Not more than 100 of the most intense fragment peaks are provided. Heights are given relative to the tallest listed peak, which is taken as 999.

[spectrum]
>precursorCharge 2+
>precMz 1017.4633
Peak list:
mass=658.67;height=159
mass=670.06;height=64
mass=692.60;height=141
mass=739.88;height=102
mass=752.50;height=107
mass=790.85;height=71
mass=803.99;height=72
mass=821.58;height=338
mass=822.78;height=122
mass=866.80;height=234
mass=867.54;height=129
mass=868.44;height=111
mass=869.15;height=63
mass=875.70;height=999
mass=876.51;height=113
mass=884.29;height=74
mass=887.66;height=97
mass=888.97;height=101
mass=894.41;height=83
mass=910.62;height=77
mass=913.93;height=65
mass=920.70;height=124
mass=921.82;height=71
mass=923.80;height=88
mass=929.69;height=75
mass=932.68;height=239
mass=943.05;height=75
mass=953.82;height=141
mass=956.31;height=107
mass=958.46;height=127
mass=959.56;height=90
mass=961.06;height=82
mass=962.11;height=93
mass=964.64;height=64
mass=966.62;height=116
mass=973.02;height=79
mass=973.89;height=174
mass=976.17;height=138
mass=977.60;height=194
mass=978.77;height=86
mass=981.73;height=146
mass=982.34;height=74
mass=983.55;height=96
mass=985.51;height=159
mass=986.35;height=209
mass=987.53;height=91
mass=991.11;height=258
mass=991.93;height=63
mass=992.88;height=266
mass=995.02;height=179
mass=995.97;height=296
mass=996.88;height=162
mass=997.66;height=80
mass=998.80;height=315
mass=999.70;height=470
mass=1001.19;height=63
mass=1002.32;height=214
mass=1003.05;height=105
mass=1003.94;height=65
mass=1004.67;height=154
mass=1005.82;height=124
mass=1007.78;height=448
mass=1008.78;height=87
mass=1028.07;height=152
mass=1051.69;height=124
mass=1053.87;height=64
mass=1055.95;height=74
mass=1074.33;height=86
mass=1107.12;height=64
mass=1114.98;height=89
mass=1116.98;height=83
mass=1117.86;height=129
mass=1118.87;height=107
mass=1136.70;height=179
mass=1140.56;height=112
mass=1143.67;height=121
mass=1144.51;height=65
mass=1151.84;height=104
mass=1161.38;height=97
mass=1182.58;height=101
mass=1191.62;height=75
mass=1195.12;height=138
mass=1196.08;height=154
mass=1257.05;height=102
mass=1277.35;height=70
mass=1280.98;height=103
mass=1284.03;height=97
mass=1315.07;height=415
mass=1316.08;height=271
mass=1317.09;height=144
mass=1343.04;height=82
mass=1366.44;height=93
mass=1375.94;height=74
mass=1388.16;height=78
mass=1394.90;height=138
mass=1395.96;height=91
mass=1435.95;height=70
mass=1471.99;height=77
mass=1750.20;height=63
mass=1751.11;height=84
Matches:
1) GLNPEEEEESVENGSSLSK, probability 90%
Modifications: none; Elemental formula: C82H132N22O38; Explained intensity: 22%; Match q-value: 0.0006; Source protein: Zeta-carotene desaturase (SELMODRAFT_146971, D8RHP5); Position in protein: 558-576; Measured neutral mass: 2032.912 Da; Stretches of unproven order: G1-L2, P4-E6, N13-K19
Annotation: 692.60 = y7 | 821.58 = y8 | 920.70 = y9 | 1007.78 = y10 | 1136.70 = y11 | 1394.90 = y13 | 875.70 = y16++ | 932.68 = y17++ | 752.50 = b7-NH3 | 822.78 = y8 isotope | 921.82 = y9 isotope | 1395.96 = y13 isotope

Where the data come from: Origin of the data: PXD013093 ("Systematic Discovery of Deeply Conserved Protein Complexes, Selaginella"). Sample origin: Selaginella moellendorffii. The enzyme used for digestion was trypsin. Mass spectrometer: Orbitrap Fusion Lumos. Fragment tolerance: 0.5 m/z.